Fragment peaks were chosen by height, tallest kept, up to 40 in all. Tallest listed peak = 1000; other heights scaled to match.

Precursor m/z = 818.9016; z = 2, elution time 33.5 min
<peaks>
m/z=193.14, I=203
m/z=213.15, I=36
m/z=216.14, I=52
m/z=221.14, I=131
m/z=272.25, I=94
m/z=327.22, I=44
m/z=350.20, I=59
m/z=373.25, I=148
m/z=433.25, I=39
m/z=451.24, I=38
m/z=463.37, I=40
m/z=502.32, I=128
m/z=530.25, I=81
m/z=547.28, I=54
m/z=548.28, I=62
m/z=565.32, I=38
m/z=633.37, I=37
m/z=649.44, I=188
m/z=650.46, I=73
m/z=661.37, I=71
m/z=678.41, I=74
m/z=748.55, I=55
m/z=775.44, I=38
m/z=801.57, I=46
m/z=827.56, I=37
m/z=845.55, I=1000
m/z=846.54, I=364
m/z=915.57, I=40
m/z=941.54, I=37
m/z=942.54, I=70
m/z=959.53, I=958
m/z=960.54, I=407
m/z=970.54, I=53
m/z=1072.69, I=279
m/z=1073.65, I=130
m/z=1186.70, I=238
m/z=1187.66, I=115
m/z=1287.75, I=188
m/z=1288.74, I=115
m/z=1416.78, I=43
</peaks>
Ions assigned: 272.25 -> y2 +PR, 373.25 -> y3 +T, 502.32 -> y4 +E, 649.44 -> y5 +F, 748.55 -> y6 +V, 845.55 -> y7 +P, 959.53 -> y8 +N, 1072.69 -> y9 +I, 1186.70 -> y10 +N, 1287.75 -> y11 +T, 1416.78 -> y12 +E, 221.14 -> b2 +GY, 350.20 -> b3 +E, 451.24 -> b4 +T, 565.32 -> b5 +N, 678.41 -> b6 +I, 827.56 -> y7-H2O, 941.54 -> y8-H2O, 942.54 -> y8-NH3, 433.25 -> b4-H2O, 547.28 -> b5-H2O, 548.28 -> b5-NH3, 661.37 -> b6-NH3, 775.44 -> b7-NH3, 970.54 -> b9-H2O, 193.14 -> a2, 846.54 -> y7+i, 960.54 -> y8+i, 1073.65 -> y9+i, 1187.66 -> y10+i, 1288.74 -> y11+i
Peptide matches: {"GYETNINPVFETPR": 0.99}
Molecular formula: C73H109N19O24 | Calculated mass: 1635.7893 Da | Precursor error: -0.4 ppm | Explained intensity: 92% | Bonds covered: 11 of 13 | Observed mass: 1635.789 Da | Order taken from the database: G1-Y2, P13-R14

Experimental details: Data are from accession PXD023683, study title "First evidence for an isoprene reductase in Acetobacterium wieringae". Experimental condition: organism: enrichment culture (Acetobacterium wieringae and Comamonas sp.); material: cells; medium: H2/bicarbonate minimal medium; treatment: no isoprene; time: 10 days. Proteins were digested with trypsin. MS2 spectra: HCD, acquired on Orbitrap Fusion Lumos. Fragments were measured at unit resolution, so match them within 0.5 m/z.